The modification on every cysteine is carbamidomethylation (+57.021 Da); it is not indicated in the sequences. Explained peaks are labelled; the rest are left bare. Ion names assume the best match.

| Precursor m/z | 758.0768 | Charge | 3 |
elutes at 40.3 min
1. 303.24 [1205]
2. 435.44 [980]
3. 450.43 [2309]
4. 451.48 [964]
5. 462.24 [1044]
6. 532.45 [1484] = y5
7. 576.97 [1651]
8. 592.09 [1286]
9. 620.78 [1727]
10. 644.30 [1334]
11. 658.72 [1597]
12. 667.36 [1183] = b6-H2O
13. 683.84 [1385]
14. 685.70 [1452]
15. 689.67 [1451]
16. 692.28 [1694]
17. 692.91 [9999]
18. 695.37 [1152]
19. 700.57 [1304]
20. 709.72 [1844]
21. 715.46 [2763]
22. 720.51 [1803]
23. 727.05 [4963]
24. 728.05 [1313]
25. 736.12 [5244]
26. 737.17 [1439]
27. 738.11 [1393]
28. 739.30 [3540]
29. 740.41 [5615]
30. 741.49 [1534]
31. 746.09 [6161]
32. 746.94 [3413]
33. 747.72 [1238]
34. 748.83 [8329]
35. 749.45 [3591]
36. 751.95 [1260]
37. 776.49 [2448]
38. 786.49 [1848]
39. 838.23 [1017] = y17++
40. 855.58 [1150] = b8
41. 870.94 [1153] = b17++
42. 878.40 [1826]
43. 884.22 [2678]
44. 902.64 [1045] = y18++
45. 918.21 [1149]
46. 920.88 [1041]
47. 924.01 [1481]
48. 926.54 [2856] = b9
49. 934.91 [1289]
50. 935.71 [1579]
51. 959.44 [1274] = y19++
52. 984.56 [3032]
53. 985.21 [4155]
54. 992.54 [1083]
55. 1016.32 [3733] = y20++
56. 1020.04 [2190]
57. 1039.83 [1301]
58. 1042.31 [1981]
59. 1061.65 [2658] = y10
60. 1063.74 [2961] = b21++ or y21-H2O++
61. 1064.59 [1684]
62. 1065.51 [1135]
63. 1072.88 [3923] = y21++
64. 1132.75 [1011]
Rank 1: KILNESGLAITAADDLDDAAKK 99%
Intensity explained: 17%; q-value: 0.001; Organism: Rhizobium johnstonii; Order taken from the database: S6-L8, I10-A12, A13-D17, D18-K22

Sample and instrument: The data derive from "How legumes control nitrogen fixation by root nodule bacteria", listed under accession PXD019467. Sampled organism(s): Rhizobium johnstonii 3841. The study compares the proteome of Rhizobium leguminosarum bv. viciae 3841 bacteroids isolated from pea root nodules with free-living cells, to support building a core metabolic model of bacteroid metabolism. Unlabelled bacteroids were mixed with 15N-labelled free-living cells in equal protein amounts (three replicates), separated by SDS-PAGE into gel slices, and each slice was analysed by LC-MS/MS. Bacteroids (Percoll-purified from pea nodules) mixed 1:1 by protein with 15N-labelled AMS-succinate cultures; methanol-chloroform precipitation, SDS-PAGE, 12-15 gel slices, in-gel trypsin digestion; nanoAcquity C18 nanoLC, LTQ-Orbitrap, top-5 CID data-dependent. Sample details: strain: 3841; material: bacterial cells (nodule bacteroids mixed with free-living cells); mix: unlabelled pea nodule bacteroids vs 15N-labelled free-living cells (AMS with succinate). Protein cleavage by trypsin. Instrument: LTQ Orbitrap; fragmentation: CID. Fragments were measured at unit resolution, so match them within 0.5 m/z.